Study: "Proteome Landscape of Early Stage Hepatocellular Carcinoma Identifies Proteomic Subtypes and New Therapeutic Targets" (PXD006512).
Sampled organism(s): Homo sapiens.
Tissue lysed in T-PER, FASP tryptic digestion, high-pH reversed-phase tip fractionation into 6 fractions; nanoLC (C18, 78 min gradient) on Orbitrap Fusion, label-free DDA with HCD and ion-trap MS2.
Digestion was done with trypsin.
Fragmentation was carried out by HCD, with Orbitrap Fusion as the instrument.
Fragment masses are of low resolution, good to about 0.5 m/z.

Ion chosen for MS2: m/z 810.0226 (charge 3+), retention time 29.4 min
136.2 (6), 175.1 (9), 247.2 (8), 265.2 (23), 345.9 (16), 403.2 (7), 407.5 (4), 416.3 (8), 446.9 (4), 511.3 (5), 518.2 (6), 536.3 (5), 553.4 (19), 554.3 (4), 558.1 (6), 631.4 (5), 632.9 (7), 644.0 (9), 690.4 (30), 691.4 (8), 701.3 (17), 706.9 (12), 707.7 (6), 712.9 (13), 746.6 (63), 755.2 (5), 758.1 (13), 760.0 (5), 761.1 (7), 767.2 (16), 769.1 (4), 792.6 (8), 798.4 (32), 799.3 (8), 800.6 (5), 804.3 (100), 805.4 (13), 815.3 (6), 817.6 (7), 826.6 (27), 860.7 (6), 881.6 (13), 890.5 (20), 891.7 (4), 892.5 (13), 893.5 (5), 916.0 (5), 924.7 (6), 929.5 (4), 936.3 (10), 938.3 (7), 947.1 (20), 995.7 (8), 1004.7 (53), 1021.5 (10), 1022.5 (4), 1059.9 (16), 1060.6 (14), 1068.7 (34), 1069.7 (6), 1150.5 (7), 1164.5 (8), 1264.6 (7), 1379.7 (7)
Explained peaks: 175.1 [y1 +R] | 416.3 [y3 +QL] | 553.4 [y4 +H] | 690.4 [y5 +H] | 345.9 [y5 2+] | 805.4 [y6 +D] | 892.5 [y7 +S] | 446.9 [y7 2+] | 1021.5 [y8 +E] | 511.3 [y8 2+] | 1150.5 [y9 +E] | 1264.6 [y10 +N] | 632.9 [y10 2+] | 1379.7 [y11 +D] | 746.6 [y12 2+ +L] | 815.3 [y13 2+ +H] | 1004.7 [y16 2+ +D[Cation:Na]LQ] | 1068.7 [y17 2+ +Q] | 712.9 [y17 3+] | 767.2 [y18 3+ +Y] | 558.1 [b4] | 936.3 [b7 +LQH] | 1164.5 [b9 +LD] | 769.1 [b12 2+ +NEE] | 536.3 [y4-NH3] | 995.7 [y16-H2O 2+] | 760.0 [b12-H2O 2+] | 929.5 [b15-H2O 2+] | 265.2 [a2] | 804.3 [p-H2O 3+] | 136.2 [immonium Y] | 554.3 [y4 isotope] | 691.4 [y5 isotope] | 893.5 [y7 isotope] | 1022.5 [y8 isotope]
Potential peptides:
- EYQDLQHLDNEESDHHQLR, carrying a sodium ion in place of a proton (+21.982 Da) at an undetermined site | 90%
Organism: Homo sapiens
Observed mass: 2427.046 Da